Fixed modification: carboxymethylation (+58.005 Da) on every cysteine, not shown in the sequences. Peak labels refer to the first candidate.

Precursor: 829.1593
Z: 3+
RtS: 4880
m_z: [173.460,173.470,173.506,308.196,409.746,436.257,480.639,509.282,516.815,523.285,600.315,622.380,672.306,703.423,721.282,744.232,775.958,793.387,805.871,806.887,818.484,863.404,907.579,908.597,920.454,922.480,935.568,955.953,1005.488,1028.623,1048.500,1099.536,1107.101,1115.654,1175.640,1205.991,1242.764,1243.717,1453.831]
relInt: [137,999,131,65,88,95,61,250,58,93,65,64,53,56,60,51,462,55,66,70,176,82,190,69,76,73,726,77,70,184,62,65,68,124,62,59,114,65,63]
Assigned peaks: 509.282 = y(4), 622.380 = y(5), 818.484 = y(7), 409.746 = y(7)^2+, 1028.623 = y(9), 1115.654 = y(10), 1243.717 = y(11), 1453.831 = y(13), 775.958 = y(14)^2+, 935.568 = b(9), 516.815 = b(10)^2+, 1242.764 = b(12), 308.196 = int(PIP), 436.257 = int(PPIQ), 523.285 = int(PPIQS)
Possible peptides: {"RPIPISTAVPPIQSPLPVIPHQK": 0.90}
Mods: none
Chemical formula: C116H193N31O29
Calculated monoisotopic mass: 2484.4580 Da
Error: -0.8 ppm
Intensity explained: 49%
Bond coverage: 8 of 22
Neutral mass: 2484.456 Da

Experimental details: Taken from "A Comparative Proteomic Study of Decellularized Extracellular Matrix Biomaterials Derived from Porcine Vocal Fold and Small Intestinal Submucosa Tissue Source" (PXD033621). The sample derives from Sus scrofa. The sample: material: vocal fold; treatment: native (not decellularized). Proteins were proteolysed with trypsin. MS instrument: Orbitrap Fusion.